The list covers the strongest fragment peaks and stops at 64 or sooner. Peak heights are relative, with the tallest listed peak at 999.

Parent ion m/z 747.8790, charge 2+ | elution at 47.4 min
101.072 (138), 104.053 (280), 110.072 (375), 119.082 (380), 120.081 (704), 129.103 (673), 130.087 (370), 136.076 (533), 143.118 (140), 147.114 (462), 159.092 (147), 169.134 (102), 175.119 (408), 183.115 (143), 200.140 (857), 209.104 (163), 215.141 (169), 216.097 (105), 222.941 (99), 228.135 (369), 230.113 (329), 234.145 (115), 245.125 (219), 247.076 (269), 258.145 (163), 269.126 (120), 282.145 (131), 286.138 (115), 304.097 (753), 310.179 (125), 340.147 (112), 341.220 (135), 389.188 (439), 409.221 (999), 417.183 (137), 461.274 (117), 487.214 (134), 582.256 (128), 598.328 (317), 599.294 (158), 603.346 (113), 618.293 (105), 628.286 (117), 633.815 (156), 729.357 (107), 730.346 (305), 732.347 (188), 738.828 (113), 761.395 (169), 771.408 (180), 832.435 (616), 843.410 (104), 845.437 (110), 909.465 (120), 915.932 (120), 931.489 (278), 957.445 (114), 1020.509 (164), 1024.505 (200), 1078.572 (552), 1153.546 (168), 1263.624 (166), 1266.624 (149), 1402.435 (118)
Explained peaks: 147.114 = y1 +K | 234.145 = y2 +S | 461.274 = y4 +NI | 598.328 = y5 +H | 761.395 = y6 +Y | 832.435 = y7 +A | 1078.572 = y9 +FV | 247.076 = b2 +MD | 304.097 = b3 +G | 417.183 = b4 +I | 129.103 = y1-H2O | 130.087 = y1-NH3 | 389.188 = a4 | 286.138 = int(DGI) | 104.053 = Imm-M | 110.072 = Imm-H | 120.081 = Imm-F | 136.076 = Imm-Y
Suggested sequence: MDGIFVAYHNISK
Est. probability: 0.99
Chemical formula: C68H103N17O19S; Calculated monoisotopic mass: 1493.7337 Da; Intensity explained: 43%; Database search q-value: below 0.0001; Measured neutral mass: 1493.743 Da

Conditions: The sample comes from Saccharomyces cerevisiae. Sample conditions: material: mitochondria; genotype: wild type; method: Orbitrap Exploris 480, DDA positive mode. The peptides result from digestion with trypsin. The method of fragmentation was HCD.